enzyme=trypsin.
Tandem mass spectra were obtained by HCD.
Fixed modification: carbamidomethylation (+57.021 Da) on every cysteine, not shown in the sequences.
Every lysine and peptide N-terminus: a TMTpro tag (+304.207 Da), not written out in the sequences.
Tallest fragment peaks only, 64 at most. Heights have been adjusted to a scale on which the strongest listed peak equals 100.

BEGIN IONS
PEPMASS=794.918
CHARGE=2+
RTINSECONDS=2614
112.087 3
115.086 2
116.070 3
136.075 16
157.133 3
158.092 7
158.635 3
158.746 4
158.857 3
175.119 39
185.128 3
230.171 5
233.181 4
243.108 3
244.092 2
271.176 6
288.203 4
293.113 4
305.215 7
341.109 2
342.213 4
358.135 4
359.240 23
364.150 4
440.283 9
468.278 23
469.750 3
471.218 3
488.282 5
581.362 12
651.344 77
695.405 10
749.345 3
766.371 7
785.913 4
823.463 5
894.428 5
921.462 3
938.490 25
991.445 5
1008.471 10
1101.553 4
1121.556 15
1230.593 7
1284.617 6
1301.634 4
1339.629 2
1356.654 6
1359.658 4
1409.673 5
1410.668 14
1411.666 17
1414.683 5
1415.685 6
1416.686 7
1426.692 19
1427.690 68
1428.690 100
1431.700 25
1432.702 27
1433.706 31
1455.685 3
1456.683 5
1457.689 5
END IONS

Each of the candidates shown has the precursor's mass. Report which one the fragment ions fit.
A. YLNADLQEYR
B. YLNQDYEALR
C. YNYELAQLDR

Result: B, YLNQDYEALR. Matched fragment ions of the b and y series: 7 for A, 17 for B and 3 for C.

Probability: 99%
Explained peaks:
112.087  Imm-R-NH3
136.075  Imm-Y
157.133  internal-AL-CO
158.092  y1-NH3+
175.119  y1+
185.128  internal-AL
243.108  internal-NQ
244.092  internal-QD
271.176  y2-NH3+
288.203  y2+
293.113  internal-YE
305.215  intact tag
342.213  y3-NH3+
358.135  internal-NQD
359.240  y3+
364.150  internal-YEA
440.283  a1+
468.278  b1+
471.218  internal-LNQD
488.282  y4+
581.362  b2+
651.344  y5+
695.405  b3+
749.345  y6-NH3+
766.371  y6+
785.913  precursor-H2O++
823.463  b4+
894.428  y7+
921.462  b5-NH3+
938.490  b5+
991.445  y8-NH3+
1008.471  y8+
1101.553  b6+
1121.556  y9+
1230.593  b7+
1301.634  b8+